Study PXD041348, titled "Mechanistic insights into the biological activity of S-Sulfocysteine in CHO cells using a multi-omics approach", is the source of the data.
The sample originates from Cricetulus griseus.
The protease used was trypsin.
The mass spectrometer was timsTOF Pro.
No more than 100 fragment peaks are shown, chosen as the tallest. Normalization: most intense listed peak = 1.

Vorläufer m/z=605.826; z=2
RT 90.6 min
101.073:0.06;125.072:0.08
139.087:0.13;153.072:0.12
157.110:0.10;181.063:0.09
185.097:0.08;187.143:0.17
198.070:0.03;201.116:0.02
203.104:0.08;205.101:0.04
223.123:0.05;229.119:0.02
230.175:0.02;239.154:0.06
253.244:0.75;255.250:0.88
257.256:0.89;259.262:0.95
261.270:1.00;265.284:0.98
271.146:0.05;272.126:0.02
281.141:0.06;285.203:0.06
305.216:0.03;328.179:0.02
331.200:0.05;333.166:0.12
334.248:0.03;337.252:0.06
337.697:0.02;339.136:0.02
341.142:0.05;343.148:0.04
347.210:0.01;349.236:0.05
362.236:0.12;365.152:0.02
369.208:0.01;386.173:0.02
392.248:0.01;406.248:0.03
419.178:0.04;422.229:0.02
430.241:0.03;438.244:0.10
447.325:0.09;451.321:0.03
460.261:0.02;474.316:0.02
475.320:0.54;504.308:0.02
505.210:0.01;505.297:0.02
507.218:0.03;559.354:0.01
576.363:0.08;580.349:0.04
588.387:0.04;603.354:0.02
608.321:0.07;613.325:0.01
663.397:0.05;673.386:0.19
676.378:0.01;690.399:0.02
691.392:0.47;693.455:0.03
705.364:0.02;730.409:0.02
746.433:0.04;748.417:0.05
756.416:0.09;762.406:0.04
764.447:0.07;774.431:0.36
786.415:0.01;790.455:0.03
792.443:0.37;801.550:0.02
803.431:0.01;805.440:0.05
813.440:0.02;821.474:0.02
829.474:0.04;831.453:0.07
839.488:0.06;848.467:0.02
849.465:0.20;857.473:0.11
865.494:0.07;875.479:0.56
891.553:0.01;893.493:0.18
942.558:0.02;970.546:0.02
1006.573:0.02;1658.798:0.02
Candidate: (+304.21)-GLESTTLAD, 98%
Mods: a TMTpro tag on the N-terminus; Intensity explained: 27%; Cleavages seen: 6 of 8; Protein: Cysteine and glycine-rich protein 1 (Csrp1, G3H3I9); Location: 152-160; Protein's organism: Cricetulus griseus; Termini: one end was not made by the enzyme; Stretches of unproven order: E3-S4, A8-D9
Ions assigned: [(362.24, "b1+"), (475.32, "b2+"), (691.39, "b4+"), (792.44, "b5+"), (893.49, "b6+"), (1006.57, "b7+"), (673.39, "b4-H2O+"), (774.43, "b5-H2O+"), (875.48, "b6-H2O+"), (447.33, "a2+"), (576.36, "a3+"), (663.40, "a4+"), (764.45, "a5+"), (865.49, "a6+"), (419.18, "ESTT internal"), (305.22, "cleaved tag")]